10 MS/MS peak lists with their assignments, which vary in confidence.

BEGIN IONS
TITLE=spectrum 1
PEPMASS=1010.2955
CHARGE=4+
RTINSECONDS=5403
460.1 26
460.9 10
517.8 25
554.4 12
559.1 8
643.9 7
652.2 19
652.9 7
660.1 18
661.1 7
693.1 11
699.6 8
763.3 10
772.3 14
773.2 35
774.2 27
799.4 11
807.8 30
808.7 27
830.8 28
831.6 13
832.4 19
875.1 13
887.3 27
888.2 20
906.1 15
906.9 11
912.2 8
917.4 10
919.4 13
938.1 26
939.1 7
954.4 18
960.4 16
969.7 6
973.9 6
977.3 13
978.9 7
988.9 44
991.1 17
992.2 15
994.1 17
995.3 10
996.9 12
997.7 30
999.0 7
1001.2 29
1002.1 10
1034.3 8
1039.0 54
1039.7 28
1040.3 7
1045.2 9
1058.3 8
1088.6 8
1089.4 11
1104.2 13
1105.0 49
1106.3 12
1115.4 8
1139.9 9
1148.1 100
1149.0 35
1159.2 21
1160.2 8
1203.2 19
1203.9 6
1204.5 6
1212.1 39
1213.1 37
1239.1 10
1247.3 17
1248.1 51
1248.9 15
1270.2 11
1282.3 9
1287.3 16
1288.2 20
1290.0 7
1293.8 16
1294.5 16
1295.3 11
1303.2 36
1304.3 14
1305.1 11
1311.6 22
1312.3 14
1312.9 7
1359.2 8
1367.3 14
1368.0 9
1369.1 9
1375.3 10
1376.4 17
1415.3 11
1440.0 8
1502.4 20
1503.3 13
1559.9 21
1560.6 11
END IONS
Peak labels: 919.4 y3 +WK[TMT6plex]K[TMT6plex], 1034.3 y4 +D, 517.8 y4++, 938.1 y10++, 988.9 y11++ +T, 1039.0 y12++ +T, 1105.0 y13++ +M, 1148.1 y14++ +S, 1212.1 y15++ +Q, 1248.1 y16++ +A, 1311.6 y17++ +Q, 1440.0 y19++ +QQ, 559.1 b3 +[TMT6plex]-NTN, 660.1 b4 +T, 773.2 b5 +I, 887.3 b6 +N, 1001.2 b7 +N, 1058.3 b8 +G, 1159.2 b9 +T, 1287.3 b10 +Q, 807.8 b13++ +QQA, 1502.4 b24++, 1559.9 b25++ +D, 1040.3 b8-H2O, 661.1 b4 13C, 888.2 b6 13C, 1002.1 b7 13C, 1160.2 b9 13C
Putative peptide: [TMT6plex]-NTNTINNGTQQQAQSMTTTIK[TMT6plex]PGDDWK[TMT6plex]K[TMT6plex] at M+1, secure
Monoisotopic mass: 4036.1459 Da
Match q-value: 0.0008
From protein: Probable ATP-dependent RNA helicase DDX6 (DDX6, P26196)
Observed mass: 4037.153 Da (M+1 peak)

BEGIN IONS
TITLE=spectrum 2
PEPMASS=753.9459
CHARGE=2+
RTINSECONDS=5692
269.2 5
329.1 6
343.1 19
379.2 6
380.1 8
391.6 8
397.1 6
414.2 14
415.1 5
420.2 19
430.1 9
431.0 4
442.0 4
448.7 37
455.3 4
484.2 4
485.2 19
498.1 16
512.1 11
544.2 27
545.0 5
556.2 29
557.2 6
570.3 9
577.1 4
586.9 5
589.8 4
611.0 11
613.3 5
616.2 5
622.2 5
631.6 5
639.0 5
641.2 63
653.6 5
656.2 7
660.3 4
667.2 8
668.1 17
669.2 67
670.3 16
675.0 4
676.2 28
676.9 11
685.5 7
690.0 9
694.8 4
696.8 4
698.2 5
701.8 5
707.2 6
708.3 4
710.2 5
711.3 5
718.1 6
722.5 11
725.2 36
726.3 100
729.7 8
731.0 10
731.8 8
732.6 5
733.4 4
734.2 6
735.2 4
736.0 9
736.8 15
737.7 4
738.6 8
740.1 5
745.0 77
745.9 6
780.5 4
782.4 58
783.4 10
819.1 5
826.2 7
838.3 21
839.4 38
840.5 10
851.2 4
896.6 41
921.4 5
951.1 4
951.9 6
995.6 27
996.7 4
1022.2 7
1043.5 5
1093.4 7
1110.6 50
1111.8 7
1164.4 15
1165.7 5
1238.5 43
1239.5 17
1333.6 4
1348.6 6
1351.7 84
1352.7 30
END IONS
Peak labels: 269.2 y2 +IH, 397.1 y3 +Q, 512.1 y4 +D, 611.0 y5 +V, 668.1 y6 +G, 725.2 y7 +G, 838.3 y8 +L, 1093.4 y11 +AAI, 1164.4 y12 +A, 343.1 b1 +[TMT6plex]-L, 414.2 b2 +A, 485.2 b3 +A, 556.2 b4 +A, 669.2 b5 +I, 782.4 b6 +L, 839.4 b7 +G, 896.6 b8 +G, 995.6 b9 +V, 1110.6 b10 +D, 1238.5 b11 +Q, 1351.7 b12 +I, 380.1 y3-NH3, 707.2 y7-H2O, 1333.6 b12-H2O, 745.0 precursor-H2O++, 415.1 b2 13C, 557.2 b4 13C, 670.3 b5 13C, 783.4 b6 13C, 840.5 b7 13C, 996.7 b9 13C, 1111.8 b10 13C, 1239.5 b11 13C, 1352.7 b12 13C
Putative peptide: [TMT6plex]-LAAAILGGVDQIH, secure
Monoisotopic mass: 1505.8769 Da
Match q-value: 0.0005
Observed mass: 1505.877 Da
Peptide ends: one end was not made by the enzyme

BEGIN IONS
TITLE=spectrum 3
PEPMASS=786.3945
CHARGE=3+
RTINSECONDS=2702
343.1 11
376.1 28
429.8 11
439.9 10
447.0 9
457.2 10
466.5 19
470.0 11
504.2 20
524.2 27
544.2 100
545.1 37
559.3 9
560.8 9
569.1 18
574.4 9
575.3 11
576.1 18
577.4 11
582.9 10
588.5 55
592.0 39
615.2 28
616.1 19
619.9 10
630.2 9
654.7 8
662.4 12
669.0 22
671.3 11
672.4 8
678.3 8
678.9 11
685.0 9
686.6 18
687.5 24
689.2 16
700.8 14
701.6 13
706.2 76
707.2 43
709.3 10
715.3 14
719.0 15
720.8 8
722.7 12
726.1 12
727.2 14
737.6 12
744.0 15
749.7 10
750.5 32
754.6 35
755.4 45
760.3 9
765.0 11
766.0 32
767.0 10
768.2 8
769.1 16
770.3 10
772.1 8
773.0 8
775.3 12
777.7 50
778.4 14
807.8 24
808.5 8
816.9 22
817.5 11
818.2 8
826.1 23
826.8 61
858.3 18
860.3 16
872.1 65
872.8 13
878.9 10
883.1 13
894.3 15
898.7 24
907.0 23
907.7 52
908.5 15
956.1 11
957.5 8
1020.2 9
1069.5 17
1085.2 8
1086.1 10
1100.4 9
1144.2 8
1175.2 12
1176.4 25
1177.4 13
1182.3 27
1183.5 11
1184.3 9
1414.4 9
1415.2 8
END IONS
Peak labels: 376.1 y1 +K[TMT6plex], 447.0 y2 +A, 544.2 y3 +P, 615.2 y4 +A, 1182.3 y9, 592.0 y9++, 777.7 y13++, 826.8 y14++ +P, 343.1 b1 +[TMT6plex]-L, 706.2 b4 +PEH, 588.5 b9++, 749.7 b12++ +PED[Dehydrated], 872.1 b14++ +DE, 907.7 b15++ +A, 818.2 y14-NH3++, 678.3 a4, 775.3 a5, 545.1 y3 13C, 707.2 b4 13C, 1183.5 y9 13C
Putative peptide: [TMT6plex]-LPEHPEGGEPED[Dehydrated]DEAPAK[TMT6plex], uncertain; alternatively [TMT6plex]-LPEHPEGGEPE[Dehydrated]DDEAPAK[TMT6plex], outside chance; alternatively [TMT6plex]-LPEHPEGGEPEDD[Dehydrated]EAPAK[TMT6plex], outside chance; alternatively [TMT6plex]-LPEHPEGGEPEDDE[Dehydrated]APAK[TMT6plex], outside chance
The fragments leave the site open.
From protein: Cell growth-regulating nucleolar protein (LYAR, Q9NX58)
Observed mass: 2356.162 Da

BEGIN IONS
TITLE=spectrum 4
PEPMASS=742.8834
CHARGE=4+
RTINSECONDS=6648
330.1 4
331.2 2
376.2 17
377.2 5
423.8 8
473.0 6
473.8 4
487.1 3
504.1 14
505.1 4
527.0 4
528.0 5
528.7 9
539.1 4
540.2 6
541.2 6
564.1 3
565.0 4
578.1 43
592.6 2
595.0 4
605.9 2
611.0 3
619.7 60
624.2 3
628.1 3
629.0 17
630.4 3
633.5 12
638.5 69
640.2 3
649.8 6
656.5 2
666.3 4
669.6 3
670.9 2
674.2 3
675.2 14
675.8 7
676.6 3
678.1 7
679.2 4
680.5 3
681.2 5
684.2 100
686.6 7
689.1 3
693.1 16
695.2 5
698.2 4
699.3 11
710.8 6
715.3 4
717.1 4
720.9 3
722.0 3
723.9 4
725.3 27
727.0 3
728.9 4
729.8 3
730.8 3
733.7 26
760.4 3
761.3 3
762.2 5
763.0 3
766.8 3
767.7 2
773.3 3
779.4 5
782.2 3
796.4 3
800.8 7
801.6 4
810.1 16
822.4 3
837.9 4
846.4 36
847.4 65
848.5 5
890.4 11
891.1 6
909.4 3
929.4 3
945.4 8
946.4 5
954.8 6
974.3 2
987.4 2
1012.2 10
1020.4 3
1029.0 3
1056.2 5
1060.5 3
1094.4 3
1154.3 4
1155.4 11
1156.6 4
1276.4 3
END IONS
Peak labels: 376.2 y1 +K[TMT6plex], 504.1 y2 +Q, 633.5 y3 +E, 675.2 y9++, 725.3 y10++ +V, 847.4 y12++ +PF, 890.4 y13++ +S, 1012.2 y15++ +DQ, 846.4 b6, 1060.5 b8 +VD, 638.5 b10++ +QS, 810.1 b13++ +PFV, 377.2 y1 13C, 505.1 y2 13C
Putative peptide: [TMT6plex]-GVFEAIVDQSPFVPEETMEEQK[TMT6plex] at M+1, secure
Monoisotopic mass: 2966.4989 Da
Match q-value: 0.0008
From protein: Ribosomal RNA processing protein 1 homolog B (RRP1B, Q14684)
Observed mass: 2967.504 Da (M+1 peak)

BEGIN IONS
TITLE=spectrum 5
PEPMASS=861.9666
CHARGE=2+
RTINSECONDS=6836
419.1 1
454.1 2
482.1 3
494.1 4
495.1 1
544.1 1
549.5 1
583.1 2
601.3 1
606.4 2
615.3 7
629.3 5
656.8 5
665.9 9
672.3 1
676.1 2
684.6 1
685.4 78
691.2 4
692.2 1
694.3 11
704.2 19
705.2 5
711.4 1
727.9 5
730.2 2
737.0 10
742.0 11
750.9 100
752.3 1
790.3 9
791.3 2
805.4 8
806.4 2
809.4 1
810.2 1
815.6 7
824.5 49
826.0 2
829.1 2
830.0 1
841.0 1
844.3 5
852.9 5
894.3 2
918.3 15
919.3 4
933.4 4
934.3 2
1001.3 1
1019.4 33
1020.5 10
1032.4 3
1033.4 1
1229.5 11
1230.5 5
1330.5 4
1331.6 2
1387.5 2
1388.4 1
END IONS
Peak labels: 494.1 y5, 704.2 y7 +PI, 805.4 y8 +T, 933.4 y9 +Q, 1032.4 y10 +V, 691.2 b4, 790.3 b5 +V, 918.3 b6 +Q, 1019.4 b7 +T, 1229.5 b9 +PI, 1330.5 b10 +T, 1387.5 b11 +G, 852.9 precursor-H2O++, 495.1 y5 13C, 692.2 b4 13C, 705.2 y7 13C, 791.3 b5 13C, 806.4 y8 13C, 919.3 b6 13C, 934.3 y9 13C, 1020.5 b7 13C, 1033.4 y10 13C, 1230.5 b9 13C, 1331.6 b10 13C, 1388.4 b11 13C
Putative peptide: [TMT6plex]-QADFVQTPITGIFG, secure
Monoisotopic mass: 1721.9191 Da
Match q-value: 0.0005
From protein: Ubiquitin carboxyl-terminal hydrolase 10 (USP10, Q14694)
Observed mass: 1721.919 Da
Peptide ends: one end was not made by the enzyme

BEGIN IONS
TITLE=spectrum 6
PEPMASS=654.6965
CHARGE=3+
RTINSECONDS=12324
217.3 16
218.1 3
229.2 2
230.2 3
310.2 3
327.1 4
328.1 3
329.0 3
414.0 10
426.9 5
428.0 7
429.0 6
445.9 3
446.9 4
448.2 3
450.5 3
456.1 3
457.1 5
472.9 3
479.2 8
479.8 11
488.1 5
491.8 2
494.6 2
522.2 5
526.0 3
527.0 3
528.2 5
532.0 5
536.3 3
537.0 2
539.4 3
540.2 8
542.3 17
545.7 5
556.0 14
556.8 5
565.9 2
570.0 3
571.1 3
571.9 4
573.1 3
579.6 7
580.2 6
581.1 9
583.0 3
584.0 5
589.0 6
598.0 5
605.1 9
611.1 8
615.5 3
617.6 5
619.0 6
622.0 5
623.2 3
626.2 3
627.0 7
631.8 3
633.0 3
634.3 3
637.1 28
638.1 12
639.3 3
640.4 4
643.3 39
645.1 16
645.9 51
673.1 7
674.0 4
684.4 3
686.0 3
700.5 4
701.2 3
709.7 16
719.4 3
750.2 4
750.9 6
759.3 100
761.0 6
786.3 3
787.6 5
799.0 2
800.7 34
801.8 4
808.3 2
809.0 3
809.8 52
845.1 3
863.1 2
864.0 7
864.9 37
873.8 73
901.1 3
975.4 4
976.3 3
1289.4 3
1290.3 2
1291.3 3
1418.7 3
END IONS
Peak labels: 217.3 y2 +PT, 786.3 y7, 645.1 b10++, 709.7 b11++ +Q, 759.3 b12++ +V, 809.8 b13++ +T, 873.8 b14++ +Q, 800.7 b13-H2O++, 864.9 b14-H2O++
Putative peptide: [TMT6plex]-LLDFGSLSNLQVTQPT, probable
Monoisotopic mass: 1961.0672 Da
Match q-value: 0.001
From protein: Small ribosomal subunit protein eS17 (RPS17, P08708)
Observed mass: 1961.068 Da
Peptide ends: one end was not made by the enzyme

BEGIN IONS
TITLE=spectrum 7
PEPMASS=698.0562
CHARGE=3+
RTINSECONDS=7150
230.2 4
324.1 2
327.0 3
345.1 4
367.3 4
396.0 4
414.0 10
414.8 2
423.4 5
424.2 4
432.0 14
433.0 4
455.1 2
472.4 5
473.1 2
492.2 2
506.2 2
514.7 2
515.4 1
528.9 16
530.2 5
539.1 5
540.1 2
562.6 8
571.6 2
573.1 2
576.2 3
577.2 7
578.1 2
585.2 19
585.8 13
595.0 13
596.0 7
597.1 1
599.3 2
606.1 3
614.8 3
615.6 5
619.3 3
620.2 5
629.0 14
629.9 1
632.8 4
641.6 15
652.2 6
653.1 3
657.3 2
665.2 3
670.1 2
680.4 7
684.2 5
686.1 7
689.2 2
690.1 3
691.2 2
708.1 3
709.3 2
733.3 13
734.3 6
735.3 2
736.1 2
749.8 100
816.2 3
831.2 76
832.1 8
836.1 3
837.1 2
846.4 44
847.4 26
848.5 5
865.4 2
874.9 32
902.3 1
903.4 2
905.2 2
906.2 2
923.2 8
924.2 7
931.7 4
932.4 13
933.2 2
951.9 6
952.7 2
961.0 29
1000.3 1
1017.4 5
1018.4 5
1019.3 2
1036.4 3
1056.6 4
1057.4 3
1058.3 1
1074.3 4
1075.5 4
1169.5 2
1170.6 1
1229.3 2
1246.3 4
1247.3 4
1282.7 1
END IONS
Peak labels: 345.1 y4, 432.0 y5 +S, 595.0 y6 +Y, 708.1 y7 +I, 923.2 y9 +SQ, 1036.4 y10 +L, 620.2 b4, 733.3 b5 +L, 846.4 b6 +L, 1056.6 b8 +PI, 528.9 b8++, 585.2 b9++ +L, 629.0 b10++ +S, 749.8 b12++ +QI, 831.2 b13++ +Y, 874.9 b14++ +S, 932.4 b15++ +D, 961.0 b16++ +G, 327.0 y4-H2O, 414.0 y5-H2O, 690.1 y7-H2O, 905.2 y9-H2O, 1018.4 y10-H2O, 433.0 y5 13C, 734.3 b5 13C, 847.4 b6 13C
Putative peptide: [TMT6plex]-TAAFLLPILSQIYSDGPG, secure
Monoisotopic mass: 2091.1455 Da
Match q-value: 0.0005
From protein: ATP-dependent RNA helicase DDX3X (DDX3X, O00571)
Observed mass: 2091.147 Da
Peptide ends: one end was not made by the enzyme

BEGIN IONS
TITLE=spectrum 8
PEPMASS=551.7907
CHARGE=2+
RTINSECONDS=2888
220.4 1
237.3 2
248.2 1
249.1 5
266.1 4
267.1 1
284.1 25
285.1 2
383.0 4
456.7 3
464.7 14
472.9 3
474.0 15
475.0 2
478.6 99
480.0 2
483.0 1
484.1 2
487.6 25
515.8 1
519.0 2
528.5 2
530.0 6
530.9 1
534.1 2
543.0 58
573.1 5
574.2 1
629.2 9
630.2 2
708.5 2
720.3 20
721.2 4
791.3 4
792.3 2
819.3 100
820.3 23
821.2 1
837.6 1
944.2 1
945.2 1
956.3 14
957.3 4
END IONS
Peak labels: 284.1 y2 +HQ, 383.0 y3 +V, 530.0 y4 +F, 629.2 y5 +V, 474.0 b2 +[TMT6plex]-ED, 573.1 b3 +V, 720.3 b4 +F, 819.3 b5 +V, 956.3 b6 +H, 478.6 b6++, 791.3 a5, 543.0 precursor-H2O++, 475.0 b2 13C, 530.9 y4 13C, 574.2 b3 13C, 630.2 y5 13C, 721.2 b4 13C, 820.3 b5 13C, 957.3 b6 13C
Putative peptide: [TMT6plex]-EDVFVHQ, probable
Monoisotopic mass: 1101.5658 Da
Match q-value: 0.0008
Observed mass: 1101.567 Da
Peptide ends: one end was not made by the enzyme

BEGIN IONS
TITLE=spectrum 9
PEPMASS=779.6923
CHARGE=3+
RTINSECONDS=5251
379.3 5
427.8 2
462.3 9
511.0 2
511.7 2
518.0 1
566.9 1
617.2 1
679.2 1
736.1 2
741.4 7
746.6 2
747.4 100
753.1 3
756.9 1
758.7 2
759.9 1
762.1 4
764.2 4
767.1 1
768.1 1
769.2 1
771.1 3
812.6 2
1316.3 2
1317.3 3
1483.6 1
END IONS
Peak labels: 379.3 y6++, 762.1 y12++, 462.3 y8-H3PO4++, 753.1 y12-H2O++, 747.4 precursor-H3PO4+++
Putative peptide: [TMT6plex]-EEEPTGWEEPS[Phospho]PESIRR, uncertain
Observed mass: 2336.055 Da

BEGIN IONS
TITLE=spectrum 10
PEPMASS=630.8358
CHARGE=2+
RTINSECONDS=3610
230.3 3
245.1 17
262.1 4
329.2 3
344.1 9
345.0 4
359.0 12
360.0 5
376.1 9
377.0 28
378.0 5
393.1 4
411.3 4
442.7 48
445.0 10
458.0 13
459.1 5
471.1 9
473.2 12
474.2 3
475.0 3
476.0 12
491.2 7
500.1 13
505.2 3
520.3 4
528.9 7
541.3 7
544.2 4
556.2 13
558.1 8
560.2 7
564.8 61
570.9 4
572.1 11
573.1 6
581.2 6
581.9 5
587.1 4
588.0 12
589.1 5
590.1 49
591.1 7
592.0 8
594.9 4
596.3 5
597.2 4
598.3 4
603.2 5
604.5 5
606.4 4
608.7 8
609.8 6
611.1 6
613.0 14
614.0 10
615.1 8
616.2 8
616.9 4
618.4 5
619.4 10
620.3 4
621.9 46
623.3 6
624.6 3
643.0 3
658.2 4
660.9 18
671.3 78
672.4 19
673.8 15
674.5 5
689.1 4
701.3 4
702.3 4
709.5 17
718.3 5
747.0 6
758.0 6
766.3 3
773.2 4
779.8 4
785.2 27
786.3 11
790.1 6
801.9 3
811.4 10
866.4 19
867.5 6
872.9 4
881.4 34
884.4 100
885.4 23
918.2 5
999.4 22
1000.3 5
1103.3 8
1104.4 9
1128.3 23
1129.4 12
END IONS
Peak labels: 262.1 y2 +EN, 377.0 y3 +D, 476.0 y4 +V, 590.1 y5 +N, 689.1 y6 +V, 790.1 y7 +T, 918.2 y8 +Q, 471.1 b2 +[TMT6plex]-LQ, 671.3 b4 +TV, 785.2 b5 +N, 884.4 b6 +V, 999.4 b7 +D, 1128.3 b8 +E, 359.0 y3-H2O, 458.0 y4-H2O, 773.2 y7-NH3, 866.4 b6-H2O, 544.2 a3, 572.1 y5-H2O or b3, 621.9 precursor-H2O++, 378.0 y3 13C, 591.1 y5 13C, 672.4 b4 13C, 786.3 b5 13C, 867.5 b6-H2O 13C, 885.4 b6 13C, 1000.3 b7 13C, 1129.4 b8 13C
Putative peptide: [TMT6plex]-LQTVNVDEN, secure
Monoisotopic mass: 1259.6560 Da
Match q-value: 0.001
From protein: Large ribosomal subunit protein eL31 (RPL31, P62899)
Observed mass: 1259.657 Da
Peptide ends: one end was not made by the enzyme

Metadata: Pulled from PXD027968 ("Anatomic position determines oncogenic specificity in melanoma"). Sample species: Homo sapiens. The study asks why CRKL amplification drives acral melanoma and identifies CRKL interaction partners by immunoprecipitation mass spectrometry. A melanoma cell line overexpressing V5-tagged CRKL was compared with one overexpressing untagged CRKL, with anti-V5 pull-downs in replicates combined into one TMT11-plex set. Cell lysis, anti-V5 immunoprecipitation on Protein G beads, on-bead trypsin/LysC digestion, TMT11-plex labelling, high-pH reversed-phase fractionation into 4 fractions; EASY-nLC 1200 with Orbitrap Fusion Lumos, MS3 SPS. Conditions of this sample: strain: WM3918; material: melanoma cells; genotype: CRKL overexpression; extract: anti-V5 immunoprecipitation; multiplexed groups: V5-tagged CRKL bait (6 replicates) and untagged CRKL control (5 replicates). The protease used was trypsin. Recorded with CID fragmentation (instrument: Orbitrap Fusion Lumos). Fragment masses are of low resolution, good to about 0.5 m/z.